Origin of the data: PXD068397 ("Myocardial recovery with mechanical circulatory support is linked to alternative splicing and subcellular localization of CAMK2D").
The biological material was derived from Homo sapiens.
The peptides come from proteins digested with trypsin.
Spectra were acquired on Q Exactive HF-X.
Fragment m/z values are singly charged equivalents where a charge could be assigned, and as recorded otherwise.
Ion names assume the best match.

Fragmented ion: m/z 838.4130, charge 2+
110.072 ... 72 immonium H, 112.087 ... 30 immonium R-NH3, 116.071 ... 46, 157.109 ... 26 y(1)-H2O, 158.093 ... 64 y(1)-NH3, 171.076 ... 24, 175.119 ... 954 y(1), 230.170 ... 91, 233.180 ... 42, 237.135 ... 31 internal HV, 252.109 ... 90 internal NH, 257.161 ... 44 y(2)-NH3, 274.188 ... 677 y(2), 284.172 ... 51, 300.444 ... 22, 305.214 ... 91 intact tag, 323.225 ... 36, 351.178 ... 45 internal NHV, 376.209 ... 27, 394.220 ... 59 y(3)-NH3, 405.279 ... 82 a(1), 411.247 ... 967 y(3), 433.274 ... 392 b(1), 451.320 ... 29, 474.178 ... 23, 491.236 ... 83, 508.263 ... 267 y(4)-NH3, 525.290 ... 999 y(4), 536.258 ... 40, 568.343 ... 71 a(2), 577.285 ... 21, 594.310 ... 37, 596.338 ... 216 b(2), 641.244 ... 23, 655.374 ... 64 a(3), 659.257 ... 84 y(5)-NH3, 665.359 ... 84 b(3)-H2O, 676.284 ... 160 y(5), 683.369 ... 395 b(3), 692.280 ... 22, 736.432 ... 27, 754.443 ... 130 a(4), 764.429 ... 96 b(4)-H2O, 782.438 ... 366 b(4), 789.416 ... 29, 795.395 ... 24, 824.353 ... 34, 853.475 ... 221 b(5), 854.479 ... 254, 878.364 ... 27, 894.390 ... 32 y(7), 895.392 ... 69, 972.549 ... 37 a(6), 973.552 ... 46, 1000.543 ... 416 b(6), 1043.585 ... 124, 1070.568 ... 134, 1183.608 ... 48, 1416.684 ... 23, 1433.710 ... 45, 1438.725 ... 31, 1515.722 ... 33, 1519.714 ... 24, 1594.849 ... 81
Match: (tmtpro)-QYSVAFC(triox)NHVR
How sure: probable, 90%
Other contenders: none
PTMs: a TMTpro tag on the N-terminus and trioxidation on C7; Formula: C66[13C]7H111N19[15N]2O22S; Matched intensity: 81%; Bonds covered: 10 of 10; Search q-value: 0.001; Protein match: Protein Niban 1 (NIBAN1, Q9BZQ8); Order taken from the database: none